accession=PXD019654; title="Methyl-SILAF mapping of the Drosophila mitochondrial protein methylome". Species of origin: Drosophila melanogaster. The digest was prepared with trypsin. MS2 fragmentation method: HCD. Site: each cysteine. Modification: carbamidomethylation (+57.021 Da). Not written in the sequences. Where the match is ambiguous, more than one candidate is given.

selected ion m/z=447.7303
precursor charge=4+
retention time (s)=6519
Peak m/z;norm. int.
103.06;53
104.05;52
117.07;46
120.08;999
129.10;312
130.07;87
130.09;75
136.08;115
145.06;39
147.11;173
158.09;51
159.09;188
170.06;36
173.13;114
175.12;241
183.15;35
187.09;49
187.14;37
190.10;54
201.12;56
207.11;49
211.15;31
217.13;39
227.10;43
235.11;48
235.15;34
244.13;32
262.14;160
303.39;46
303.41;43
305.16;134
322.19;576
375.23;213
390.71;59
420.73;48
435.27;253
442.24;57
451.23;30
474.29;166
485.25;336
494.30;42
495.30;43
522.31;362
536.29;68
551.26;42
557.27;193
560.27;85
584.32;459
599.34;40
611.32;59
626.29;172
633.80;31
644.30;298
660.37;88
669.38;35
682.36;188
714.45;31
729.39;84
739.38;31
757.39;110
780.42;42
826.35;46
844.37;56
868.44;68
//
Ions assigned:
y1 +R 175.12
y2 +F 322.19
y3 +I 435.27
y4 +S 522.31
y5 +F 669.38
y9++ 557.27
b7++ 451.23
b9++ +MS 560.27
b10++ +F 633.80
y1-NH3 158.09
y2-NH3 305.16
y6-NH3 739.38
b9-H2O++ 551.26
immonium M 104.05
immonium F 120.08
Candidate: FKENRPEMSFSIFR (confidence 0.99)
Modifications: none | Chemical formula: C81H122N22O22S | Monoisotopic mass: 1786.8825 Da | Precursor error: +5.4 ppm | Taxon: Drosophila melanogaster | Residues the ladder does not order: F1-R5, P6-E7, M8-S9